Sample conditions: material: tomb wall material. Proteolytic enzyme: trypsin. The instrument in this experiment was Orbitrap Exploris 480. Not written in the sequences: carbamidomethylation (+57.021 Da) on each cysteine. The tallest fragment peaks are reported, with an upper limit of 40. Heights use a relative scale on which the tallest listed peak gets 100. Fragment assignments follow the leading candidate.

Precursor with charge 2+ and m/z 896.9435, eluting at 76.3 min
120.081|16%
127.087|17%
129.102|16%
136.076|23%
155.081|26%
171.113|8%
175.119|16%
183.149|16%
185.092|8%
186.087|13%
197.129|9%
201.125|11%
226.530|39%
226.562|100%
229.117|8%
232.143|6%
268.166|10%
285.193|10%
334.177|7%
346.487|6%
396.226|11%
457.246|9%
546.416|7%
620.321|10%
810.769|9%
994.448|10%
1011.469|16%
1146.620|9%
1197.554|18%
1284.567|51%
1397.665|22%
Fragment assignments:
- 175.119: y1 +R
- 232.143: y2 +G
- 457.246: y5 +GPA
- 620.321: y6 +Y
- 1011.469: y9 +NYN
- 1197.554: y10 +W
- 1284.567: y11 +S
- 1397.665: y12 +L
- 155.081: b2 +GP
- 268.166: b3 +I
- 396.226: b4 +Q
- 994.448: y9-NH3
- 127.087: a2
- 201.125: int LS
- 136.076: immonium Y
Top candidate: GPIQLSWNYNYGPAGR - 99%
Modified residues: none | Elemental formula: C82H117N23O23 | Intensity explained: 48% | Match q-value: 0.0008